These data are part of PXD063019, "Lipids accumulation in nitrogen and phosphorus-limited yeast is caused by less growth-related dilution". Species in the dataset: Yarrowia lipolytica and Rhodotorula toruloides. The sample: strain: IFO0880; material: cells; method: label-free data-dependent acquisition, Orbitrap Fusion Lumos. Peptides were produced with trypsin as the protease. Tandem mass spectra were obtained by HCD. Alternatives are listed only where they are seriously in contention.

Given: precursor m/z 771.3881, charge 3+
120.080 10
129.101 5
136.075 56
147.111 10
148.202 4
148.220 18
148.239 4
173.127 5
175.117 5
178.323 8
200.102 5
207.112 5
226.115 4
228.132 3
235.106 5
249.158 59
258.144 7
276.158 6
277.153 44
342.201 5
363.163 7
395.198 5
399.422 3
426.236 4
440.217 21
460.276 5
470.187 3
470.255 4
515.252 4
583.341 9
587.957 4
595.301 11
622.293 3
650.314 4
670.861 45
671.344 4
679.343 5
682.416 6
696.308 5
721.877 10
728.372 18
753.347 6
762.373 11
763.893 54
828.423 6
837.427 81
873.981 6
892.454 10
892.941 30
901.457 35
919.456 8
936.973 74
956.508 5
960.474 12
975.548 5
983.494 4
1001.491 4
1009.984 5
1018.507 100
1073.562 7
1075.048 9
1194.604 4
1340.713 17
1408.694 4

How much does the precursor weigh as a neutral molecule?
Computed: 2311.142 Da. Method: (m/z − 1.00728) × 3.

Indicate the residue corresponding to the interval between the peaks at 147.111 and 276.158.
The match is glutamate (E): gap 129.047, residue mass 129.043.

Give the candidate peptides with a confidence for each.
YLYAQFADGPLLGGRDDAIEK
Assignment confidence: near certain, 99%
Close rivals: nothing close

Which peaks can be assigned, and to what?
[(120.080, "immonium F"), (129.101, "y1-H2O"), (136.075, "immonium Y"), (147.111, "y1"), (200.102, "int. AQ"), (207.112, "int. YA-CO"), (228.132, "int. LGG"), (235.106, "int. YA"), (249.158, "a2"), (258.144, "y2-H2O"), (276.158, "y2"), (277.153, "b2"), (363.163, "int. YAQ"), (440.217, "b3"), (460.276, "y4"), (670.861, "y13++"), (679.343, "y19+++"), (728.372, "y14++"), (763.893, "y15++"), (828.423, "y7-H2O"), (837.427, "y16++"), (892.454, "y17-H2O++"), (892.941, "y17-NH3++"), (901.457, "y17++"), (936.973, "y18++"), (960.474, "y9"), (1018.507, "y19++"), (1073.562, "y10"), (1075.048, "y20++"), (1340.713, "y13")]